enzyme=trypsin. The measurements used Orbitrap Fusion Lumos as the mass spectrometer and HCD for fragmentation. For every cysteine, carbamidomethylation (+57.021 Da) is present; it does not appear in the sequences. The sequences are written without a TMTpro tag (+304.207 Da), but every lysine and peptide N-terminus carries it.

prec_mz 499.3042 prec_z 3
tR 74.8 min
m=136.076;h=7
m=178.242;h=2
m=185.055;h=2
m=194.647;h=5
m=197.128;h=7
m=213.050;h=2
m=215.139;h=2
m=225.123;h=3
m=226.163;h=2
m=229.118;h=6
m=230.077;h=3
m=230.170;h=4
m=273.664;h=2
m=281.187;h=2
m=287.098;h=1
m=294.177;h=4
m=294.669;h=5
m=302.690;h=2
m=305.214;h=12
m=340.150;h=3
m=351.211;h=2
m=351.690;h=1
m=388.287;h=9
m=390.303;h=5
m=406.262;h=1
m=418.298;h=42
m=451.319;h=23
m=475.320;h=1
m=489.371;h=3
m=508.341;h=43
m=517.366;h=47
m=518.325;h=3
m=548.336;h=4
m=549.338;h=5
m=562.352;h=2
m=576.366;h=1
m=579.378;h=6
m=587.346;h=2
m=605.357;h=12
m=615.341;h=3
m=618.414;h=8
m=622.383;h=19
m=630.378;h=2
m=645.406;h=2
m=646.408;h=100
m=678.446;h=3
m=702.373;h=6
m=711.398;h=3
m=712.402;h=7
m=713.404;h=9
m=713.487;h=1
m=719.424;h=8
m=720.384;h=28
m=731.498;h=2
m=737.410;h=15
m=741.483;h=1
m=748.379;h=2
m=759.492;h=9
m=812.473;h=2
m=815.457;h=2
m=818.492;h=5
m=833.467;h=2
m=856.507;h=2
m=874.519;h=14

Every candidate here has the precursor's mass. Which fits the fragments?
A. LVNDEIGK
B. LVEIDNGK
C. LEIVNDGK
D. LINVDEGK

The answer is B. How many b and y ions does each candidate match? 5 for A, 10 for B, 6 for C and 4 for D.

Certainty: 99%
Matched peaks: 451.319 y1, 226.163 y1(2+), 508.341 y2, 622.383 y3, 737.410 y4, 418.298 b1, 517.366 b2, 646.408 b3, 759.492 b4, 874.519 b5, 605.357 y3-17, 720.384 y4-17, 833.467 y5-17, 741.483 b4-18, 856.507 b5-18, 390.303 a1, 489.371 a2, 618.414 a3, 731.498 a4, 229.118 internal VE, 230.077 internal DN, 287.098 internal DNG, 305.214 tag ion